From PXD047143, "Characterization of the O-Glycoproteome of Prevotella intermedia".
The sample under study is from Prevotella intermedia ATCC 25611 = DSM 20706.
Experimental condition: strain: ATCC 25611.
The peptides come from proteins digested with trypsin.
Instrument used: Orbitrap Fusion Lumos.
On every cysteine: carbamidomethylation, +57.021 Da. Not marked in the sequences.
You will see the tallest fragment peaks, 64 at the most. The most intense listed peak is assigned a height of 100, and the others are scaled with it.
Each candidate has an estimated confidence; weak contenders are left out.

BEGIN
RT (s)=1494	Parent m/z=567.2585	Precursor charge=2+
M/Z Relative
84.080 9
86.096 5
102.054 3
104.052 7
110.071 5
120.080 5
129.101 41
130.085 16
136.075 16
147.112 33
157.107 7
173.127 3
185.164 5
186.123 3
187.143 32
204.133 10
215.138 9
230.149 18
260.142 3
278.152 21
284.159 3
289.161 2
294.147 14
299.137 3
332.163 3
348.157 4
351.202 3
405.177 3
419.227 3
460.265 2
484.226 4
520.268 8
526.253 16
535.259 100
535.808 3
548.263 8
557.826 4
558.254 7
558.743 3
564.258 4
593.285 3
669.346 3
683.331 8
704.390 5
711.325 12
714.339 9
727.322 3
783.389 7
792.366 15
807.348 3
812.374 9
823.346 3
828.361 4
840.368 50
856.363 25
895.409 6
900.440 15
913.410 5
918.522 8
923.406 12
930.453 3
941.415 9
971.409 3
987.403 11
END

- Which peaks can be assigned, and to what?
  147.112 -> y_1+, 294.147 -> y_2+, 548.263 -> b_4+, 711.325 -> b_5+, 840.368 -> b_6+, 987.403 -> b_7+, 129.101 -> y_1-H2O+, 130.085 -> y_1-NH3+, 230.149 -> y_2-CH4SO+, 405.177 -> y_3-H2O+, 913.410 -> y_7-CH4SO+, 823.346 -> b_6-NH3+, 923.406 -> b_7-CH4SO+, 520.268 -> a_4+, 683.331 -> a_5+, 812.374 -> a_6+, 535.259 -> p-CH4SO++, 558.254 -> p-H2O++, 558.743 -> p-NH3++, 84.080 -> immonium K-NH3, 102.054 -> immonium E, 104.052 -> immonium M, 136.075 -> immonium Y

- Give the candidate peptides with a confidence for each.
  RPMYYEM(+15.99)K (prob. 90%); RPM(+15.99)YYEMK (prob. 10%)
Probably co-isolated: RHEVFNFGK [z=2] - 204.133 -> y_2+, 351.202 -> y_3+, 669.346 -> b_5+, 783.389 -> b_6+, 930.453 -> b_7+